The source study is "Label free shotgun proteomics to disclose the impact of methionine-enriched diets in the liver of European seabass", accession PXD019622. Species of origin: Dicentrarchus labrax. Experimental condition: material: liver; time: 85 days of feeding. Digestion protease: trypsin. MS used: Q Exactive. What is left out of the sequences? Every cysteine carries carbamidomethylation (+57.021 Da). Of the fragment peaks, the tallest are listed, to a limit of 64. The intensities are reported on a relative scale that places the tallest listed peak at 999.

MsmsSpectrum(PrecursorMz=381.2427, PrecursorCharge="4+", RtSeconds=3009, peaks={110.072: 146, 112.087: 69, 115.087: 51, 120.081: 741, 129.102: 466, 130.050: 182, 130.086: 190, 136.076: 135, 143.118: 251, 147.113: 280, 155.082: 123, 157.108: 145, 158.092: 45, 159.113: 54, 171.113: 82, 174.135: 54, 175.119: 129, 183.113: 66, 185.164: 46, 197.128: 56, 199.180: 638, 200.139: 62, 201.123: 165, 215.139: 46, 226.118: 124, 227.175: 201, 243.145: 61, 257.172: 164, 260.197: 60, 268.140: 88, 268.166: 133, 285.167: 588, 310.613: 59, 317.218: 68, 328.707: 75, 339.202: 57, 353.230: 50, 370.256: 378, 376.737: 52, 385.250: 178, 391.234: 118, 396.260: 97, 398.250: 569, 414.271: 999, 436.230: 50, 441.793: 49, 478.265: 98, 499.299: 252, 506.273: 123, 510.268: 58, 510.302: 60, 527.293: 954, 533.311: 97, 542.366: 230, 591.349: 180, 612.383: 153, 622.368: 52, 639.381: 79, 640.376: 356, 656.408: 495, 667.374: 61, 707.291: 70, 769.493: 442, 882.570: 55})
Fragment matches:
414.27	y4
527.29	b4
199.18	internal LL-CO
285.17	b2
398.25	b3
656.41	y6
129.10	y1-H2O
769.49	y7
370.26	a3
640.38	b5
147.11	y1
499.30	a4
143.12	internal GL-CO
542.37	y5
227.18	internal LL
130.09	y1-NH3
385.25	y7^2+
257.17	y7^3+
612.38	a5
268.17	internal PGL
155.08	internal PG
396.26	y4-H2O
268.14	b2-NH3
171.11	internal GL
639.38	y6-NH3
328.71	y6^2+
112.09	R-NH3 immonium
317.22	y3
243.15	internal NK
260.20	y2
510.27	b4-NH3
882.57	y8
159.11	y3^2+
622.37	b5-H2O
376.74	precursor-H2O^4+
441.79	y8^2+
Hits: {"RQLELLLNKPGLK": 0.50, "RQLELILNKPGLK": 0.50}
Observed mass: 1520.942 Da